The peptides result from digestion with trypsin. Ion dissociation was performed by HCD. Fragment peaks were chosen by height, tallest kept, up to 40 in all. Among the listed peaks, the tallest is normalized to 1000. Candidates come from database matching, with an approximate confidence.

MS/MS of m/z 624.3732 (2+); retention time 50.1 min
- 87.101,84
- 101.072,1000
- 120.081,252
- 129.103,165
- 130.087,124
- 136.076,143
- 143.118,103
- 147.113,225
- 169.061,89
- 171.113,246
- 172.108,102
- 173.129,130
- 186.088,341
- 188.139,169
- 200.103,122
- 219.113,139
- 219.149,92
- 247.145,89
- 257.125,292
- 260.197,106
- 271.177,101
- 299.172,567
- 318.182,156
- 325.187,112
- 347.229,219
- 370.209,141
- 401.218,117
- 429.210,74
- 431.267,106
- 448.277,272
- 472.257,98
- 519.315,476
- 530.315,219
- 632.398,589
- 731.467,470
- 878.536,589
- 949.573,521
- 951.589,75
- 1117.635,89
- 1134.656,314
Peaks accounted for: y1+ 147.113, y2+ 260.197, y3+ 347.229, y4+ 448.277, y5+ 519.315, y6+ 632.398, y7+ 731.467, y8+ 878.536, y9+ 949.573, y11+ 1134.656, b2+ 171.113, b3+ 299.172, b4+ 370.209, y1-H2O+ 129.103, y1-NH3+ 130.087, y10-H2O++ 530.315, y11-NH3+ 1117.635, a2+ 143.118, a3+ 271.177, int QA-CO 172.108, int GQ 186.088, int QA 200.103, int AF 219.113, int FV-CO 219.149, int FV 247.145, int GQA 257.125, int AFV 318.182, int AFVI 431.267, Imm-Q 101.072, Imm-F 120.081
Putative peptide: IGQAFVIATSLK
Certainty: very strong
Mods: none; Chemical formula: C58H98N14O16; Monoisotopic mass: 1246.7285 Da; Explained intensity: 88%; Bond coverage: 11 of 11; Measured neutral mass: 1246.732 Da